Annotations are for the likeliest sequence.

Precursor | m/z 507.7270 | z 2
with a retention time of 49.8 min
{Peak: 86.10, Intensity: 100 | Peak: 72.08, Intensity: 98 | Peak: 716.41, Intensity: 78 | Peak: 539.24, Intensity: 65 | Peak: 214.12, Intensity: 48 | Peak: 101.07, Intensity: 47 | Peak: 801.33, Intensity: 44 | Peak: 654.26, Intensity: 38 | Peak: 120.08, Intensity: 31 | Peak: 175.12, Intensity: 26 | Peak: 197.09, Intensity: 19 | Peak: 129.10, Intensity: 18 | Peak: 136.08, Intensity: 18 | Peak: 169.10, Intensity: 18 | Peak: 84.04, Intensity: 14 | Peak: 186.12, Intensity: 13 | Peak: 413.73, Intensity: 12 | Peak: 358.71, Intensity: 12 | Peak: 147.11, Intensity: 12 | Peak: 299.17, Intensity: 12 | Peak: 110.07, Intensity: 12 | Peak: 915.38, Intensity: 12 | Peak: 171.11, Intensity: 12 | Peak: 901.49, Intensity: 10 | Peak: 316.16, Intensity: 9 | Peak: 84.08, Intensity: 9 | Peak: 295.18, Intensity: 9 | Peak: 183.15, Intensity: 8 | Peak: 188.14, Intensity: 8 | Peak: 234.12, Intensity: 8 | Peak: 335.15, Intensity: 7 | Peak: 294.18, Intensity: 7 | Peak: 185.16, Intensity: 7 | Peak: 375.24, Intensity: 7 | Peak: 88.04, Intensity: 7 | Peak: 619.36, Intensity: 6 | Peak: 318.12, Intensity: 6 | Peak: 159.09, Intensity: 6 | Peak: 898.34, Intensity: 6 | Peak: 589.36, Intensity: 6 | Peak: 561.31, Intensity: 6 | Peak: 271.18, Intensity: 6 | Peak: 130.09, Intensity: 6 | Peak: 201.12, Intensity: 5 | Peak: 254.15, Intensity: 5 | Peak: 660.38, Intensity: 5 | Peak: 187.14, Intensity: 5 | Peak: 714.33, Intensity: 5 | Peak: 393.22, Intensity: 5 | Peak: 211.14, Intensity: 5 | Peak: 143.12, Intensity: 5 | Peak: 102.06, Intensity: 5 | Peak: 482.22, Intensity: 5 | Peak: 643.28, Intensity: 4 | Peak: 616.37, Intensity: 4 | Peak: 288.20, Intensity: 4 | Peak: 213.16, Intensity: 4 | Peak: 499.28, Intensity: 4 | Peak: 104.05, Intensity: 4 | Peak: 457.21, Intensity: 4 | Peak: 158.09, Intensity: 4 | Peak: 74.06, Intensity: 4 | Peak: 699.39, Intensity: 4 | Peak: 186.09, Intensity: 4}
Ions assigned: 175.12: y1; 335.15: y2; 482.22: y3; 539.24: y4; 654.26: y5; 801.33: y6; 915.38: y7; 214.12: b2; 158.09: y1-NH3; 318.12: y2-NH3; 898.34: y7-NH3; 197.09: b2-NH3; 186.12: a2; 72.08: V immonium; 88.04: D immonium; 120.08: F immonium
Sequence: VNFDGFC[Carbamidomethyl]R (prob. 0.99)
Modified residues: carbamidomethylation on C7; Calculated mass: 1013.4389 Da; Error: +0.5 ppm; Explained intensity: 43%; Protein's organism: Nasonia vitripennis; Observed mass: 1013.439 Da
Likely co-fragmented peptide: IGQPIMSIR/2 at m/z 507.79, with 171.11: b2; 288.20: y2; 299.17: b3; 375.24: y3; 619.36: y5; 716.41: y6; 901.49: y8

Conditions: Sample species: Nasonia vitripennis. Digestion protease: trypsin. Analysis was carried out on Q Exactive HF.